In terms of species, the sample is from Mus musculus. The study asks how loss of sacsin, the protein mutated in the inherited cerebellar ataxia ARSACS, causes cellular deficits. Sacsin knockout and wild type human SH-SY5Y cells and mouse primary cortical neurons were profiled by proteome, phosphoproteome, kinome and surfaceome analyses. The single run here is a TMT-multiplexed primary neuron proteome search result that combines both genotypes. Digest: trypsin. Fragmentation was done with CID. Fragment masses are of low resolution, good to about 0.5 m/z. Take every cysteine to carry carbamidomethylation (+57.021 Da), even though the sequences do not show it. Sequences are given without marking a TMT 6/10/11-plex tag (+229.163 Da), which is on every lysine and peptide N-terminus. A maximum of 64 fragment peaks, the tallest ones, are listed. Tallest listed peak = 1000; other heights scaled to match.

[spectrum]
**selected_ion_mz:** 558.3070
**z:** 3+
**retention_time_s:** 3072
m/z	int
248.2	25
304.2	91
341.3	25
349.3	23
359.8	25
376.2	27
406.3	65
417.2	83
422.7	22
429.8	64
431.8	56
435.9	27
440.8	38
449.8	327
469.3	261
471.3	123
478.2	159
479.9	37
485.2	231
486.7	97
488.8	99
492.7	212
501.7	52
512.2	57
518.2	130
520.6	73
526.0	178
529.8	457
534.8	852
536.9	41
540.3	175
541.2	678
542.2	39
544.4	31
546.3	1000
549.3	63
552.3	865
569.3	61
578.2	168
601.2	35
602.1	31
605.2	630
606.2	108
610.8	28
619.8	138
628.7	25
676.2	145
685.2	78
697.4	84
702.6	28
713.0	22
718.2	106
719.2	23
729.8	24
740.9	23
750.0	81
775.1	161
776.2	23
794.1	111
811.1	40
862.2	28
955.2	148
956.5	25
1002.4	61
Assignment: LGAPENSGISTLER, 0.99
Modified residues: only the fixed ones
Molecular formula: C68[13C]4H122N19[15N]O25
Precursor mass error: -0.2 ppm
Intensity explained: 57%
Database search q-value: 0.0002
Observed mass: 1671.899 Da
Residues the ladder does not order: L1-A3, P4-E5
Interpreted peaks: [(304.2, "y2"), (417.2, "y3"), (431.8, "y8++"), (449.8, "b7++"), (469.3, "b8-H2O++"), (471.3, "b3"), (478.2, "b8++"), (488.8, "y9++"), (518.2, "y4"), (534.8, "b9++"), (540.3, "a4"), (552.3, "prec-H2O+++"), (578.2, "b10++"), (605.2, "y5"), (606.2, "y5 13C"), (619.8, "b11-H2O++"), (676.2, "b12-H2O++"), (685.2, "b12++"), (697.4, "b5"), (718.2, "y6"), (719.2, "y6 13C"), (750.0, "b13++"), (775.1, "y7"), (776.2, "y7 13C"), (794.1, "b6-NH3"), (862.2, "y8"), (955.2, "b8")]